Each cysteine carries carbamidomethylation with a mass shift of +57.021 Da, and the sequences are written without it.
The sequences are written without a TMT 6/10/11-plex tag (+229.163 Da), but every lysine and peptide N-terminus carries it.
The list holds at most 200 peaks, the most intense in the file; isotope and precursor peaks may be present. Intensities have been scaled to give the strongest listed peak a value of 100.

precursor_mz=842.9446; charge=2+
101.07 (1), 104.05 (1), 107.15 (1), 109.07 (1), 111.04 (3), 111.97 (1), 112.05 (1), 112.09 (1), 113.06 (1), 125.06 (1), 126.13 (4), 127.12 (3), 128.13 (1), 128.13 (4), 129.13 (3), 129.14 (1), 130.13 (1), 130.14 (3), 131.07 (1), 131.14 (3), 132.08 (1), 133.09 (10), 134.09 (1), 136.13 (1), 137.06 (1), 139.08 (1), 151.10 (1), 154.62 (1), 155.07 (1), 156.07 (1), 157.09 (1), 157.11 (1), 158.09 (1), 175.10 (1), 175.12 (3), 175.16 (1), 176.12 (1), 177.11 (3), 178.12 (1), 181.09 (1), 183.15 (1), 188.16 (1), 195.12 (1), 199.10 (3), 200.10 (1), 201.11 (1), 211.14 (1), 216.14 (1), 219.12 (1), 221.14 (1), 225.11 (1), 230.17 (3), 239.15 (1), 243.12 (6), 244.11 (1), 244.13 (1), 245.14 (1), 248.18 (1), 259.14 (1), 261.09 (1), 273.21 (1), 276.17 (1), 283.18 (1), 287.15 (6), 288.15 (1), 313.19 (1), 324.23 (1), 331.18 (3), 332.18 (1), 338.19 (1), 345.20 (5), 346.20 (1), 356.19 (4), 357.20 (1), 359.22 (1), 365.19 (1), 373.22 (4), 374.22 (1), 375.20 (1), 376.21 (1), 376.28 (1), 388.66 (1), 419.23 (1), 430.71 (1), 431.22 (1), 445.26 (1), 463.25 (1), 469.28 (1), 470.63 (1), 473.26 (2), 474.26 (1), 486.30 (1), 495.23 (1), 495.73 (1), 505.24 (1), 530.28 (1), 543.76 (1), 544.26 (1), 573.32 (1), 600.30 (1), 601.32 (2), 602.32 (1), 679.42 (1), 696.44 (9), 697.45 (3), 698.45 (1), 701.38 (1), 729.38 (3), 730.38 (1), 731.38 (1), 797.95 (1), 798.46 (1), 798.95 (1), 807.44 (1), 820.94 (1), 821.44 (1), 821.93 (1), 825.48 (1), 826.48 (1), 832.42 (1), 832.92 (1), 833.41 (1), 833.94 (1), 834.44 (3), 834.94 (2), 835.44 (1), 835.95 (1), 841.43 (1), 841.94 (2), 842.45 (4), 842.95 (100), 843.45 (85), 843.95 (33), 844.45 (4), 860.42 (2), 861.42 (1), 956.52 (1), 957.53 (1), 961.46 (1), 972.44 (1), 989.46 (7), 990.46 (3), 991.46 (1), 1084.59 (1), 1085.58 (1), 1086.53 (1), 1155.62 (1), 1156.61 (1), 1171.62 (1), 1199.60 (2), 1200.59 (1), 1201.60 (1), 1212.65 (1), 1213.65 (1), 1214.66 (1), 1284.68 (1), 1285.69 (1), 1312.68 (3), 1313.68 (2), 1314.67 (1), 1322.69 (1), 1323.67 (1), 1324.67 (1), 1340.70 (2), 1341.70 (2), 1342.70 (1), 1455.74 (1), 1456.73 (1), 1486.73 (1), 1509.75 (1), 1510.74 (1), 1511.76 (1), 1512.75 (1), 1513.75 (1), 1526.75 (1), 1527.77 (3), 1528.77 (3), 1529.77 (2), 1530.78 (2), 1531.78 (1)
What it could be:
1. DQGAQMEPLLPTR (confidence 99%)
Formula: C69[13C]4H122N19[15N]O23S | Mass error: -4.2 ppm | Intensity explained: 79% | Backbone bonds with an ion: 11 of 12 | Protein's organism: Mus musculus | Order taken from the database: P8-L9
Marked peaks:
101.07,Q immonium
104.05,M immonium
112.09,R-17 immonium
126.13,tag reporter
127.12,tag reporter
128.13,tag reporter
128.13,tag reporter
129.13,tag reporter
129.14,tag reporter
130.13,tag reporter
130.14,tag reporter
131.14,tag reporter
157.11,y1-18
158.09,y1-17
175.12,y1
176.12,y1 13C
183.15,int. PL-28
211.14,int. PL
230.17,tag ion
259.14,y2-17
261.09,int. ME
276.17,y2
324.23,int. PLL
345.20,b1
346.20,b1 13C
356.19,y3-17
357.20,y3-17 13C
373.22,y3
374.22,y3 13C
445.26,a2
469.28,y4-17
473.26,b2
474.26,b2 13C
486.30,y4
530.28,b3
573.32,a4
601.32,b4
602.32,b4 13C
679.42,y6-17
696.44,y6
697.45,y6 13C
698.45,y6 13C2
701.38,a5
729.38,b5
730.38,b5 13C
731.38,b5 13C2
825.48,y7
826.48,y7 13C
832.42,a6
833.94,precursor-18^2
834.44,precursor-17^2
834.94,precursor-17^2 13C
835.44,precursor-17^2 13C2
835.95,precursor-17^2 13C3
842.95,precursor^2
843.45,precursor^2 13C
843.95,precursor^2 13C2
844.45,precursor^2 13C3
860.42,b6
861.42,b6 13C
956.52,y8
957.53,y8 13C
961.46,a7
972.44,b7-17
989.46,b7
990.46,b7 13C
991.46,b7 13C2
1084.59,y9
1155.62,y10
1199.60,b9
1212.65,y11
1213.65,y11 13C
1214.66,y11 13C2
1284.68,a10
1285.69,a10 13C
1312.68,b10
1322.69,y12-18
1323.67,y12-17
1324.67,y12-17 13C
1340.70,y12
1341.70,y12 13C
1342.70,y12 13C2

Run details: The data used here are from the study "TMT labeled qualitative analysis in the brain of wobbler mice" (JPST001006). The specimen is from Mus musculus. Sample conditions: material: brain; tmt mix: wobbler and wild type; fraction: 5. Peptides were generated by digestion with trypsin. For these measurements the instrument was Q Exactive.